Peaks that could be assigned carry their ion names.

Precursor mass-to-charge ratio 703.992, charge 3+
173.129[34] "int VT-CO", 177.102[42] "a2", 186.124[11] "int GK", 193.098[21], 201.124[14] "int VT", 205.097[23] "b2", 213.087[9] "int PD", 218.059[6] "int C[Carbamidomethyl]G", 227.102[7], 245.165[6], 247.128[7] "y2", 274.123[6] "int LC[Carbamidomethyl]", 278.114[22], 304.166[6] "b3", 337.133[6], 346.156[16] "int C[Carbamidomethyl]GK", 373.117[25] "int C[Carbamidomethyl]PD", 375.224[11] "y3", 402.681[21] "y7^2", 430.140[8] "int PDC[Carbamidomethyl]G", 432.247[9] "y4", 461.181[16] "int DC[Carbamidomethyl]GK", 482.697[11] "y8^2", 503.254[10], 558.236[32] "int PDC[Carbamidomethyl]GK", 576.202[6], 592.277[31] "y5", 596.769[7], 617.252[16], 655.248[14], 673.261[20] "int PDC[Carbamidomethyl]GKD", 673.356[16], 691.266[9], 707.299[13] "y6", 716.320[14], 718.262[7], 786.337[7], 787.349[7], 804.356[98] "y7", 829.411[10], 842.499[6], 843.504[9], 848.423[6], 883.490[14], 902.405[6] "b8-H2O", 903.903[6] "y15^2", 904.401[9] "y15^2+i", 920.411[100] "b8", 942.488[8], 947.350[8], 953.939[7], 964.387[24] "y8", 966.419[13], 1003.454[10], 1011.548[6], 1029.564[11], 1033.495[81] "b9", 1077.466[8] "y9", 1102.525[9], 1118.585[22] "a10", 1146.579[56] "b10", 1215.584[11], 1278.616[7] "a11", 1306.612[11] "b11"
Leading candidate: GFVTERDDILC[Carbamidomethyl]PDC[Carbamidomethyl]GKDI
Confidence in the match: very high
Next best: n/a
Modified residues: carbamidomethylation on C11 and carbamidomethylation on C14 | Intensity explained: 72% | Cleavages seen: 11 of 17 | Observed mass: 2108.954 Da | Order taken from the database: G1-F2, T4-D8, D17-I18

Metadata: Sample source (organism): Sus scrofa domesticus. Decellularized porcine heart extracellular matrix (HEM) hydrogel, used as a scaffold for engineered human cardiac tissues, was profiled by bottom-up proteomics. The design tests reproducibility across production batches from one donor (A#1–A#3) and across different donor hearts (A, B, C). Sample details: material: decellularized heart extracellular matrix hydrogel. Proteolytic enzyme: trypsin. Fragmentation by HCD; spectra measured on Q Exactive HF.